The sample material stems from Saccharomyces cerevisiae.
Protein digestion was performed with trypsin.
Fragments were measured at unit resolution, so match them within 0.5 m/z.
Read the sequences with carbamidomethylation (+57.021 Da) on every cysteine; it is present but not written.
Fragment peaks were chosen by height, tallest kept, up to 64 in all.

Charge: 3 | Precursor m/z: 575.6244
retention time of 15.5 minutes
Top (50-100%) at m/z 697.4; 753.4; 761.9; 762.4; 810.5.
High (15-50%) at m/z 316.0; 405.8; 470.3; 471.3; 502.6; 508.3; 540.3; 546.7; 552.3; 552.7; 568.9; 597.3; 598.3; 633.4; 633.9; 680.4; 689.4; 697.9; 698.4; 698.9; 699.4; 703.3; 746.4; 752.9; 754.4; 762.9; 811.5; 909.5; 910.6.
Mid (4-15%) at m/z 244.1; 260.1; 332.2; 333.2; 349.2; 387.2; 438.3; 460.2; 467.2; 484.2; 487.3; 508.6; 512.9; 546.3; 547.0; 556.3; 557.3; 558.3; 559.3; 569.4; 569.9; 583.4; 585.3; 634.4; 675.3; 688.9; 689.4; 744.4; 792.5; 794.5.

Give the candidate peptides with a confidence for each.
AMQEENLVLNLHGEK, probability 0.99

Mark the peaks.
y7 (810.5), y6 (697.4), y13^2+ (761.9), y12^2+ (697.9), y7 isotope (811.5), y10^2+ (568.9), y4 (470.3), y11^2+ (633.4), y7^2+ (405.8), y6-NH3 (680.4), b6 (703.3), y8 (909.5), y3 (333.2), b4 (460.2), y5 (583.4)

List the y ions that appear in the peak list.
y3, y4, y5, y6, y7, y8, y10, y11, y12 and y13.

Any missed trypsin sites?
It has none.

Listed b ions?
b4 and b6.